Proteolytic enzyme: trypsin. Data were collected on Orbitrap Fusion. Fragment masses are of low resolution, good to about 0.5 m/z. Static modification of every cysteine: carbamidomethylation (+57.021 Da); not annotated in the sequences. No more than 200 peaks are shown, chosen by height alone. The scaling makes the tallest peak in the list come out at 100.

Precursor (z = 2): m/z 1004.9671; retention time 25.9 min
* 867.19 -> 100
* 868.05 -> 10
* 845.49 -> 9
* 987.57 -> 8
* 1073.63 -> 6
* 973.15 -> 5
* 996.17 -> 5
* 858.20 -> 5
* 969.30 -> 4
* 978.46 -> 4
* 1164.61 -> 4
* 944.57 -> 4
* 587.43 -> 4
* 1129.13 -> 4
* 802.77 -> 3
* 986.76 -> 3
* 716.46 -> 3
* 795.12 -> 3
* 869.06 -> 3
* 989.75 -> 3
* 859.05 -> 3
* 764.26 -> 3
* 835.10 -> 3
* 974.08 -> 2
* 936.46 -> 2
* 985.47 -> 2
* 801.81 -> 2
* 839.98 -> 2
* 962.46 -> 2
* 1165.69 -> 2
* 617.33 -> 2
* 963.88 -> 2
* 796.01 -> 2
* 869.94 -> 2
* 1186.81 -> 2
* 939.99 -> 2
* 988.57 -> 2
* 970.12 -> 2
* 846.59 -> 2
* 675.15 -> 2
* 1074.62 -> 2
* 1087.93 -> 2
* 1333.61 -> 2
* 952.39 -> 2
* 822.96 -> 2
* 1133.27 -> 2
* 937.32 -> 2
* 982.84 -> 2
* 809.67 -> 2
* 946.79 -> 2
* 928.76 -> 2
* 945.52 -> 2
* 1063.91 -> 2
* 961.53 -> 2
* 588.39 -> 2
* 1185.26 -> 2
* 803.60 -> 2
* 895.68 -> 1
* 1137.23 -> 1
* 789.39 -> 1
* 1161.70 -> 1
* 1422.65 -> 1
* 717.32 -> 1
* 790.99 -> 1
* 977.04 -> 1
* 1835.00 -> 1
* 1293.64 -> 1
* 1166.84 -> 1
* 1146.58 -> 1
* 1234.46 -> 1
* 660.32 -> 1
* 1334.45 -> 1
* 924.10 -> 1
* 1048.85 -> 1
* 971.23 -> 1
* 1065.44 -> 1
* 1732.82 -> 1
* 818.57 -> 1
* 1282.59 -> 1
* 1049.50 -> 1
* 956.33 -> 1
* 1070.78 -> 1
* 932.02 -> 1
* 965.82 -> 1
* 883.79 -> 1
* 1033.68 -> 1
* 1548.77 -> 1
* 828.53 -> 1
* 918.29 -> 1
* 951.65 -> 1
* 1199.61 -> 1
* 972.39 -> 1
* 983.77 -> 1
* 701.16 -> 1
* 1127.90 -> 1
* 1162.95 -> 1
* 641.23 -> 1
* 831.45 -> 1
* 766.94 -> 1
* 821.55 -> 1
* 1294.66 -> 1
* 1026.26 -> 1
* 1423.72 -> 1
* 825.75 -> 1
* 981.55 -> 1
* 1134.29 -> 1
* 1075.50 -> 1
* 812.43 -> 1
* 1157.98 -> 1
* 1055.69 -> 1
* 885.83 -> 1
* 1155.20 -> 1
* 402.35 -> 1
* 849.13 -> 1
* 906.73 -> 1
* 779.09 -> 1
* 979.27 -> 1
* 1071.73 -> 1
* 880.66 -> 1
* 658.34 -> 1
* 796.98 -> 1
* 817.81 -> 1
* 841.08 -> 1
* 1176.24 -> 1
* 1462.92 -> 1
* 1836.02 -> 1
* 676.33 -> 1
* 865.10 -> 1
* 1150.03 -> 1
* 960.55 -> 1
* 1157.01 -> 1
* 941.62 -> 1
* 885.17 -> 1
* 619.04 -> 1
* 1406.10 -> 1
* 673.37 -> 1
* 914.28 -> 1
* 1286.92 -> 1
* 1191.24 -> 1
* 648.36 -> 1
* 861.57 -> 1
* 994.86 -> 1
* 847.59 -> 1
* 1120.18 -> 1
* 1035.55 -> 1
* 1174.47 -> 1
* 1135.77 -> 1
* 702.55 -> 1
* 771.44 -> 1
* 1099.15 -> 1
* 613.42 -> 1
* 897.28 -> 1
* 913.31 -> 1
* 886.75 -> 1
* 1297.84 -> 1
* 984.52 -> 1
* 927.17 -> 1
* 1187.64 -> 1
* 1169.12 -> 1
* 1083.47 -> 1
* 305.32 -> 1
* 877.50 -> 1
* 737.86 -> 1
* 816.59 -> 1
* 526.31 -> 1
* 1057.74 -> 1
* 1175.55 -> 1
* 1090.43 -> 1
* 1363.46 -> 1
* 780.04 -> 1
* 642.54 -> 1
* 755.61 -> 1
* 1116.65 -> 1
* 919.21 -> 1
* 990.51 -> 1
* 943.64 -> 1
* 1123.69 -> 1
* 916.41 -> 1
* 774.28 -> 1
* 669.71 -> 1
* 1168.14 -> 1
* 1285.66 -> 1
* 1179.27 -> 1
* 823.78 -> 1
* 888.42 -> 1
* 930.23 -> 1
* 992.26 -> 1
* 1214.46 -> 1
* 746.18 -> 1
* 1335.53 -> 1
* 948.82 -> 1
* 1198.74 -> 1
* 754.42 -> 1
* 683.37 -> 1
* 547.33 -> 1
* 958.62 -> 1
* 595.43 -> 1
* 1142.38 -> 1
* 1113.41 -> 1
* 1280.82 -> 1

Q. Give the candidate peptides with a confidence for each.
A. FEPSSQM[Oxidation]IEVEEGQNLR
Reliability: 99%

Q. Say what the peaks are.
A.
  587.43 y5
  716.46 y6
  845.49 y7
  944.57 y8
  1073.63 y9
  1186.81 y10
  867.19 y15²⁺
  936.46 b8
  1164.61 b10
  996.17 parent-H2O²⁺
  588.39 y5 iso1
  717.32 y6 iso1
  846.59 y7 iso1
  937.32 b8 iso1
  945.52 y8 iso1
  1074.62 y9 iso1
  1165.69 b10 iso1
  1187.64 y10 iso1

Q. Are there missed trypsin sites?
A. Count: 0.

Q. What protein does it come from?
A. Prealbumin-like fold domain-containing protein (LOC100053583, A0A3Q2HBL8), residues 980 to 996.

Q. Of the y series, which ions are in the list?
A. y5, y6, y7, y8, y9, y10 and y15.